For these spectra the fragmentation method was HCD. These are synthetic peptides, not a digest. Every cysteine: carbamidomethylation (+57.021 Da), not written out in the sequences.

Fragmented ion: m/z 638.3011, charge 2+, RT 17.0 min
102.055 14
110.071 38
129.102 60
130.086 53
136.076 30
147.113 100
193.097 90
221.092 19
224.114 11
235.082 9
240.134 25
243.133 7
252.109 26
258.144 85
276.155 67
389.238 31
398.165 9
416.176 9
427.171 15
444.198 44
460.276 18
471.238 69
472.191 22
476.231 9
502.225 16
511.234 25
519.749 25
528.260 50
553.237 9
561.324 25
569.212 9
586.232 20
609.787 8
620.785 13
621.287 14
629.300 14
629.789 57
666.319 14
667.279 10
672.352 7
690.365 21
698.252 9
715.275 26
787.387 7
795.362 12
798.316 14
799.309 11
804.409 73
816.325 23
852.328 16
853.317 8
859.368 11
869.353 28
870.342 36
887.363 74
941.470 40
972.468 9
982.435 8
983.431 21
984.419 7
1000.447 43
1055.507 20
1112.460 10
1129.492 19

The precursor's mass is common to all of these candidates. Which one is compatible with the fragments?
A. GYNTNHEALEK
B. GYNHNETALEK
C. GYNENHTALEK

The peptide is GYNHNETALEK (B).

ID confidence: 0.99
Assignments: y1 = 147.113; a2 = 193.097; y2-H2O = 258.144; b8 = 887.363; y7 = 804.409; y8^2 = 471.238; y2 = 276.155; y1-H2O = 129.102; parent-NH3^2 = 629.789; y1-NH3 = 130.086; y9^2 = 528.260; a4 = 444.198; b9 = 1000.447; y8 = 941.470; H immonium = 110.071; b8-NH3 = 870.342; y3 = 389.238; Y immonium = 136.076; b8-H2O = 869.353; b6 = 715.275; int NH = 252.109; y5 = 561.324; y9-NH3^2 = 519.749; b7 = 816.325; b4 = 472.191; b9-NH3 = 983.431; y6 = 690.365; b5 = 586.232; y9 = 1055.507; b2 = 221.092; b10 = 1129.492; y4 = 460.276; parent-H2O^2 = 629.300; b7-H2O = 798.316; E immonium = 102.055; a8 = 859.368; int NH-CO = 224.114; b7-NH3 = 799.309; b10-NH3 = 1112.460; b6-NH3 = 698.252; b5-NH3 = 569.212; int NETA = 416.176; b9-H2O = 982.435; y10^2 = 609.787; y7-NH3 = 787.387; int LE = 243.133; y6-H2O = 672.352